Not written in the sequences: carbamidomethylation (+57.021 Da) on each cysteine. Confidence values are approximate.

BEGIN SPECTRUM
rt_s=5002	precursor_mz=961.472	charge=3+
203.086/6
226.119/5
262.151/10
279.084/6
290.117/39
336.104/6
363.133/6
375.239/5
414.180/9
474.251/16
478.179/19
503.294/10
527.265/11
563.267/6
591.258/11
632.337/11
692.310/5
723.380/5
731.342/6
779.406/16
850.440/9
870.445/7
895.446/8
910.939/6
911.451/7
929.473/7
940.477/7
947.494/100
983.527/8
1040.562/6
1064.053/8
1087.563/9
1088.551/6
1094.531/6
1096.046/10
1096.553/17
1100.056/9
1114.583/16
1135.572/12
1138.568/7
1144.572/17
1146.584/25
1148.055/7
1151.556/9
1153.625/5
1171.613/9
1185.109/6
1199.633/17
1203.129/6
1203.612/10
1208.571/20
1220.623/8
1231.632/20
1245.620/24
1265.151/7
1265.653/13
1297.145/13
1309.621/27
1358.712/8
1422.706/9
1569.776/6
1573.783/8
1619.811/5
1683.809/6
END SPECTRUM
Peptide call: AAM[Oxidation]MGITGLVTHNFLTGGM[Oxidation]PAFEQISR
Assignment confidence: confident, 99%
PTMs: oxidation on M3 and oxidation on M19
Intensity explained: 81%
Backbone bonds with an ion: 20 of 26
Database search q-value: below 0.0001
From protein: Light harvesting complex protein (LHCP23, D7G8V9)
Protein's organism: Ectocarpus siliculosus
Measured neutral mass: 2881.394 Da
Residues whose order the peaks leave open: A1-M3, G8-T11, S26-R27
Peak identities: 226.119 = b3-CH4SO, 262.151 = y2, 279.084 = int. M[Oxidation]M, 290.117 = b3, 336.104 = int. M[Oxidation]MG, 363.133 = int. TGGM[Oxidation], 375.239 = y3, 414.180 = b5-CH4SO, 474.251 = y8^2, 478.179 = b5, 503.294 = y4, 527.265 = b6-CH4SO, 563.267 = a6, 591.258 = b6, 632.337 = y5, 692.310 = b7, 779.406 = y6, 850.440 = y7, 910.939 = y16^2, 929.473 = y8-H2O, 947.494 = y8, 1064.053 = y20-CH4SO^2, 1094.531 = y9, 1096.046 = y20^2, 1096.553 = y20^2 13C, 1114.583 = y21-CH4SO^2, 1144.572 = y11-CH4SO, 1146.584 = y21^2, 1151.556 = y10, 1199.633 = y23-CH4SO^2, 1203.129 = y22^2, 1208.571 = y11, 1231.632 = y23^2, 1245.620 = y12-CH4SO, 1265.151 = y24-CH4SO^2, 1265.653 = y24-CH4SO^2 13C, 1297.145 = y24^2, 1309.621 = y12, 1358.712 = y13-CH4SO, 1422.706 = y13, 1569.776 = y14, 1573.783 = b15, 1619.811 = y15-CH4SO, 1683.809 = y15

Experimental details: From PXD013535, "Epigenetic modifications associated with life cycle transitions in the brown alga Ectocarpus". The biological material was derived from Ectocarpus siliculosus. Sample details: strain: Ec32; material: histones from isolated nuclei; extract: acid-extracted histones, SDS-PAGE gel band, protease digest. Protease: trypsin. MS2 spectra: HCD, acquired on Q Exactive HF-X.